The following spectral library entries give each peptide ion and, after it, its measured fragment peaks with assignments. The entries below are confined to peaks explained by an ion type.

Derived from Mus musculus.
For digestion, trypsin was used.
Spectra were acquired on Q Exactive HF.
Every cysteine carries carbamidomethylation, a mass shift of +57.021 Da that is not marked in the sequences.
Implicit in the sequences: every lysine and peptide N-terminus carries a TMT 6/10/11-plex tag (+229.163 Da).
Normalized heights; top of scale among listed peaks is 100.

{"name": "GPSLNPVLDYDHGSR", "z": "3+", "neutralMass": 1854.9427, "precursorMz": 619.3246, "masses": [110.072, 112.087, 136.076, 158.093, 169.134, 175.119, 195.088, 197.129, 225.098, 228.135, 228.620, 230.171, 253.094, 262.152, 287.192, 302.147, 319.173, 416.155, 438.222, 439.205, 443.282, 453.267, 456.232, 471.277, 556.367, 566.351, 571.260, 584.362, 670.410, 681.379, 698.405, 716.307, 734.323, 795.454, 831.342, 832.328, 849.350, 944.423, 962.435, 1061.503, 1158.556], "heights": [18, 2, 5, 2, 23, 8, 8, 7, 2, 3, 3, 11, 4, 2, 11, 2, 8, 2, 3, 6, 12, 13, 69, 47, 23, 3, 4, 37, 14, 2, 100, 2, 20, 2, 2, 2, 13, 2, 20, 4, 4], "ion": ["imm. H", "imm. R-NH3", "imm. Y", "y(1)-NH3", "int. PV-CO", "y(1)", "int. HG", "int. PV", "int. DH-CO", "int. LN", "y(4)++", "tag ion", "int. DH", "y(2)", "b(1)", "y(3)-NH3", "y(3)", "int. YDH", "y(4)-H2O", "y(4)-NH3", "a(3)", "b(3)-H2O", "y(4)", "b(3)", "a(4)", "b(4)-H2O", "y(5)", "b(4)", "a(5)", "b(5)-NH3", "b(5)", "y(6)-H2O", "y(6)", "b(6)", "y(7)-H2O", "y(7)-NH3", "y(7)", "y(8)-H2O", "y(8)", "y(9)", "y(10)"]}
Match confidence: 0.99

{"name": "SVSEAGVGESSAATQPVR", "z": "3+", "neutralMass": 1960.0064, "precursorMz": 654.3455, "masses": [102.056, 141.066, 157.097, 158.093, 159.077, 169.134, 175.119, 187.072, 197.129, 199.072, 217.083, 228.098, 230.114, 230.170, 246.109, 256.093, 257.162, 274.104, 317.202, 354.214, 371.241, 388.276, 416.271, 481.288, 485.294, 499.299, 503.304, 600.347, 604.351, 614.334, 632.346, 671.385, 675.390, 703.384, 732.410, 742.422, 760.405, 811.442, 829.455, 831.477, 859.473, 898.479, 916.489, 1045.536, 1084.534, 1102.552], "heights": [11, 3, 4, 4, 9, 6, 26, 16, 6, 4, 2, 4, 5, 16, 3, 5, 3, 3, 11, 20, 25, 5, 12, 3, 4, 6, 11, 17, 11, 6, 44, 25, 4, 34, 4, 20, 100, 3, 18, 8, 18, 4, 27, 6, 3, 15], "ion": ["imm. E", "int. SA-H2O", "int. GV", "y(1)-NH3", "int. SA", "int. PV-CO", "y(1)", "int. GE", "int. PV", "int. SE-H2O", "int. SE", "int. SSA-H2O", "int. TQ", "tag ion", "int. SSA", "int. GES-H2O", "y(2)-NH3", "int. GES", "b(1)", "y(3)-NH3", "y(3)", "a(2)", "b(2)", "y(4)-H2O", "b(3)-H2O", "y(4)", "b(3)", "y(5)", "a(4)", "b(4)-H2O", "b(4)", "y(6)", "a(5)", "b(5)", "a(6)", "y(7)", "b(6)", "y(8)-H2O", "y(8)", "a(7)", "b(7)", "b(8)-H2O", "b(8)", "b(9)", "y(11)-H2O", "y(11)"]}
Match confidence: 0.99

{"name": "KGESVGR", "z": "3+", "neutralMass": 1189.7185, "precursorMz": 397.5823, "masses": [102.055, 112.087, 158.093, 175.119, 215.114, 230.171, 232.140, 322.728, 387.250, 418.243, 430.766, 604.307], "heights": [6, 33, 40, 100, 12, 81, 10, 7, 27, 28, 25, 21], "ion": ["imm. E", "imm. R-NH3", "y(1)-NH3", "y(1)", "y(2)-NH3", "tag ion", "y(2)", "b(2)++", "b(3)++", "y(4)", "b(4)++", "y(6)"]}
Match confidence: 0.99